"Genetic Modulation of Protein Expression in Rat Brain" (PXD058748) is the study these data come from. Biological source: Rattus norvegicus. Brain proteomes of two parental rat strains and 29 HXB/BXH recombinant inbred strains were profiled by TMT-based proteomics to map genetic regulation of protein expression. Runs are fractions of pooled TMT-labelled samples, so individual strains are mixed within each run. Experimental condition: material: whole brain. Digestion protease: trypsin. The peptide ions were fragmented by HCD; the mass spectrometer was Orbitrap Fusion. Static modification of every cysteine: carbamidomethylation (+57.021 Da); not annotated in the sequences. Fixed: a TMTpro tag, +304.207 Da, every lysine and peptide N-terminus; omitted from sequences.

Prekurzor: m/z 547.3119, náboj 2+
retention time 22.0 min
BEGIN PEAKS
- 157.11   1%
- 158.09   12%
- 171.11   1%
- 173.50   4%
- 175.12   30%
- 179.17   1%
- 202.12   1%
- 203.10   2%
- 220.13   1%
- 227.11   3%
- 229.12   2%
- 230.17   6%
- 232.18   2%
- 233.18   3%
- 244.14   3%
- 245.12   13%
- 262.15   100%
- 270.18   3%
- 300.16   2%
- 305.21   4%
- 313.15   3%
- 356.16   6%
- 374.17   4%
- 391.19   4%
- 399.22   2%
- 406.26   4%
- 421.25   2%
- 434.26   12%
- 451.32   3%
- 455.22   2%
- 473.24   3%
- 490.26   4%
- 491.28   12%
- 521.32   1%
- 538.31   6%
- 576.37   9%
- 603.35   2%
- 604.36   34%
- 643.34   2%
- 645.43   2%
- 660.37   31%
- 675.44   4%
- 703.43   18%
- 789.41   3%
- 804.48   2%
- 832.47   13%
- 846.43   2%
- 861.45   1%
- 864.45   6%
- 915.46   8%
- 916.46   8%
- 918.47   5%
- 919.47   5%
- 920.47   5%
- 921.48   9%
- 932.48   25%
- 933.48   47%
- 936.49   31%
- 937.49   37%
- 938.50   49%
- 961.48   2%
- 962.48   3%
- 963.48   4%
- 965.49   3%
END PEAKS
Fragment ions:
y1 +R 175.12
y2 +S 262.15
y3 +E 391.19
y4 +V 490.26
y5 +L 603.35
y6 +G 660.37
b1 +E 434.26
b2 +G 491.28
b3 +L 604.36
b4 +V 703.43
b5 +E 832.47
y1-H2O 157.11
y1-NH3 158.09
y2-H2O 244.14
y2-NH3 245.12
y3-NH3 374.17
y4-NH3 473.24
y6-NH3 643.34
a1 406.26
a3 576.37
a4 675.44
a5 804.48
parent-H2O^2+ 538.31
GL internal 171.11
VE internal 229.12
GLV internal 270.18
GLVE internal 399.22
whole tag 305.21
Likeliest peptide: EGLVESR
ID confidence: 0.99
Modified residues: only the fixed ones | Matched intensity: 53% | Cleavages seen: 6 of 6 | Species: Rattus norvegicus